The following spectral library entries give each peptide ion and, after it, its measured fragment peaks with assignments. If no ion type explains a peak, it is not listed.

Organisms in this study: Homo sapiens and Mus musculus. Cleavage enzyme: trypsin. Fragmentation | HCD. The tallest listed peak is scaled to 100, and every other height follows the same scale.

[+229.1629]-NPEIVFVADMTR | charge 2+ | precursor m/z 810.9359
120.080   10 [F immonium]
175.118   31 [y1]
227.103   15 [internal PE]
230.169   100 [tag ion]
316.217   36 [a1]
344.212   76 [b1]
407.206   57 [y3]
542.305   11 [a3]
570.310   19 [b3]
683.394   24 [b4]
782.452   25 [b5]
839.410   19 [y7]
929.520   23 [b6]
938.475   16 [y8]
1028.594   10 [b7]
1051.558   11 [y9]
1277.645   67 [y11]
Posterior probability: 0.99